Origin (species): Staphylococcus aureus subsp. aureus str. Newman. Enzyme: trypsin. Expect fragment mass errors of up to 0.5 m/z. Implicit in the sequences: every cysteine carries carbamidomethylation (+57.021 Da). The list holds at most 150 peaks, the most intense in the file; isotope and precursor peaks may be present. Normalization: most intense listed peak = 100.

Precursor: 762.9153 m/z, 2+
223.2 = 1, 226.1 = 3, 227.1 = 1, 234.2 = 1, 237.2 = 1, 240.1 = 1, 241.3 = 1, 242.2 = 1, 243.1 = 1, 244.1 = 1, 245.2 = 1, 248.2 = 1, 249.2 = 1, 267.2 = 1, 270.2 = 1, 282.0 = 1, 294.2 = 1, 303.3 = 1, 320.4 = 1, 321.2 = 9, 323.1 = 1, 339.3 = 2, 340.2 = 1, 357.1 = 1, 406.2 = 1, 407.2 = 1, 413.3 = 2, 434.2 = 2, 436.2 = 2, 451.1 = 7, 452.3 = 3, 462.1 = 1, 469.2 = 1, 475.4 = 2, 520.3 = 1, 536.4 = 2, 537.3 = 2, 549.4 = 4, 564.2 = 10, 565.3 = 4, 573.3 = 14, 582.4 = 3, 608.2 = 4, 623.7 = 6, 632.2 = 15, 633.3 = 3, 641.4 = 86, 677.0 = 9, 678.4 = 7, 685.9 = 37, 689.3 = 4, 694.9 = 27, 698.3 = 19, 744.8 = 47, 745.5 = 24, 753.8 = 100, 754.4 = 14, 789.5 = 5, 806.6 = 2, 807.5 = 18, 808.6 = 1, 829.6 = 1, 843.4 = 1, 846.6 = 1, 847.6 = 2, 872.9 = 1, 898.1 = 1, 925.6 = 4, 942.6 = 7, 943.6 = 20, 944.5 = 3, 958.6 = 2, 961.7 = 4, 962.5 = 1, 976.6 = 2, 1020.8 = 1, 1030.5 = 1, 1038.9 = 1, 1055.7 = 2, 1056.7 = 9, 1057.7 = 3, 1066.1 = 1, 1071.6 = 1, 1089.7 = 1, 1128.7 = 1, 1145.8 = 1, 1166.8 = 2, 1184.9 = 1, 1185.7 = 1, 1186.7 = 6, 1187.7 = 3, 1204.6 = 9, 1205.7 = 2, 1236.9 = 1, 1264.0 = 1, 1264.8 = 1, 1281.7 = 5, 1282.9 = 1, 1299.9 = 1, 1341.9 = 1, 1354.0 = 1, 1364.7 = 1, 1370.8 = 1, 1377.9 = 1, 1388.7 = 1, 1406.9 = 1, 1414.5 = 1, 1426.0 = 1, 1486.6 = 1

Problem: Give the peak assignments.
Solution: y2 +R[Label:13C(6)15N(4)]K[Label:13C(6)15N(2)] = 321.2, y4 +ID = 549.4, y5 +E = 678.4, y6 +E = 807.5, y7 +K[Label:13C(6)15N(2)] = 943.6, y8 +I = 1056.7, y10 +PQ = 1281.7, y10²⁺ = 641.4, y11²⁺ +N = 698.3, b5 = 582.4, b7 +K[Label:13C(6)15N(2)]E = 847.6, b8 +E = 976.6, b10 +ID = 1204.6, b11²⁺ +R[Label:13C(6)15N(4)] = 685.9, y6-H2O = 789.5, y7-H2O = 925.6, b2-H2O = 226.1, b4-H2O = 451.1, b5-H2O = 564.2, b10-H2O = 1186.7, b11-H2O²⁺ = 677.0, parent-H2O²⁺ = 753.8, y6 isotope = 808.6, y7 isotope = 944.5, y8 isotope = 1057.7, b10 isotope = 1205.7, y10 isotope = 1282.9

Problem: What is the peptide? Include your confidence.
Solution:
#1 ENPQIK[Label:13C(6)15N(2)]EEIDR[Label:13C(6)15N(4)]K[Label:13C(6)15N(2)]	0.99

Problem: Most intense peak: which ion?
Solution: m/z: 753.8 | Ion: parent-H2O²⁺ | Description: the whole peptide after loss of water

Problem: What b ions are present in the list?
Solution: b5, b7, b8, b10 and b11.

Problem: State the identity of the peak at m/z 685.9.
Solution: m/z 685.9 represents b11²⁺, namely the first 11 residues (ENPQIKEEIDR), charge 2+.